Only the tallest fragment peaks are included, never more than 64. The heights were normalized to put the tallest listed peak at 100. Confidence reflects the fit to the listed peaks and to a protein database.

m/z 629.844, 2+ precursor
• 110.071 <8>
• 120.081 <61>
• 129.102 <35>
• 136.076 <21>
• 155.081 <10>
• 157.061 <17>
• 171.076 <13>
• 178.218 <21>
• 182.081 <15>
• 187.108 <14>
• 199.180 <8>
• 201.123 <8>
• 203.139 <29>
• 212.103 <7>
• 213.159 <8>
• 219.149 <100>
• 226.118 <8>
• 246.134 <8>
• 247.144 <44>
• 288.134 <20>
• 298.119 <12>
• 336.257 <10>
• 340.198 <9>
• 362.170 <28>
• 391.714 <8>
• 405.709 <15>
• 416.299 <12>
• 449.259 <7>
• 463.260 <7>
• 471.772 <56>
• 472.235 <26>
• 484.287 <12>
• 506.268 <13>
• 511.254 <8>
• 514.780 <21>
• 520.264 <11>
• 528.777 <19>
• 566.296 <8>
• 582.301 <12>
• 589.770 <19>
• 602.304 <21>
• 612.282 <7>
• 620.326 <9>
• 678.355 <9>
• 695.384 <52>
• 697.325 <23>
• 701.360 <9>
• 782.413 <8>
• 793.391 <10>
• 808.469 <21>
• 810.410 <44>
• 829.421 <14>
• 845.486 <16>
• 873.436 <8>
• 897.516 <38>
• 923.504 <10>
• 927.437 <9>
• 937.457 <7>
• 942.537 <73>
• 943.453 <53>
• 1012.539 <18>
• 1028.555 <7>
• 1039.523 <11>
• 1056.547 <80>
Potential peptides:
#1 FVDPNKQNLIA (0.99)
PTMs: none | Molecular formula: C57H91N15O17 | Share of listed intensity explained: 49% | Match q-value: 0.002 | Source protein: Carbamoyl-phosphate synthase [ammonia], mitochondrial (CPS1, P31327) | Order not fixed by the main ion series: F1-V2, P4-K6, I10-A11
Fragment assignments: 219.149 a(2) | 1056.547 b(9) | 120.081 imm(F) | 943.453 b(8) | 695.384 int. PNKQNL | 247.144 b(2) | 897.516 y(8) | 203.139 y(2) | 362.170 b(3) | 472.235 b(8)++ | 528.777 b(9)++ | 1012.539 y(9) | 829.421 b(7) | 582.301 int. PNKQN | 484.287 int. KQNL | 1039.523 b(9)-NH3 | 520.264 b(9)-NH3++ | 701.360 b(6) | 340.198 int. PNK | 212.103 int. PN | 1028.555 a(9) | 449.259 y(8)++

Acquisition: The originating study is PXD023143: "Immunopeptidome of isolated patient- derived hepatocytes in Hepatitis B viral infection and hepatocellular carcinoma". The sample was obtained from Homo sapiens. The sample: extract: HLA-I bound peptides (immunoprecipitation). Sample preparation did not include digestion with a protease. MS2 spectra: HCD, acquired on Orbitrap Fusion Lumos.